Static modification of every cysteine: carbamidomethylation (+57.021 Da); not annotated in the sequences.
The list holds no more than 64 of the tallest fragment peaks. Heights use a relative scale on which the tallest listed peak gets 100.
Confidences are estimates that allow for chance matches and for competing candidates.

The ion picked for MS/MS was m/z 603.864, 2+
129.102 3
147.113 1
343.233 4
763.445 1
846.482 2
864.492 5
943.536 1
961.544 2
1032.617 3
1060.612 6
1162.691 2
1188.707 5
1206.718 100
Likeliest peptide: RTKYTITPVK - 0.90
Modified residues: none
Share of listed intensity explained: 95%
Bonds covered: 4 of 9
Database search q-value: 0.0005
From protein: Large ribosomal subunit protein uL2m (MRPL2, Q5T653)
Position in protein: 69-78
Taxon: Homo sapiens
Neutral mass: 1205.713 Da
Order taken from the database: R1-I6
Interpreted peaks: 129.102 [y1-H2O] | 147.113 [y1] | 343.233 [y3] | 763.445 [b6] | 846.482 [b7-H2O] | 864.492 [b7] | 943.536 [b8-H2O] | 961.544 [b8] | 1032.617 [a9] | 1060.612 [b9] | 1206.718 [p]

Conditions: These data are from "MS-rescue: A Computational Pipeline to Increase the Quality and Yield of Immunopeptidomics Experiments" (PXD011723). The biological source of the sample is Homo sapiens. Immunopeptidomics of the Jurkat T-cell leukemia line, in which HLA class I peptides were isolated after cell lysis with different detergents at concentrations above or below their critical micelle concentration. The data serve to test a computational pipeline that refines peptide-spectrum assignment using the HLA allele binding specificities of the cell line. Conditions of this sample: strain: Jurkat; material: cells; health: T-cell acute lymphoblastic leukemia; treatment: lysis with Triton X-100; dose: 0.113% (w/v); detergent concentration: high relative to critical micelle concentration; extract: HLA class I immunoprecipitation (W6/32); fraction: pooled odd fractions. Prep note: protease digestion skipped. Which instrument? Orbitrap Fusion Lumos.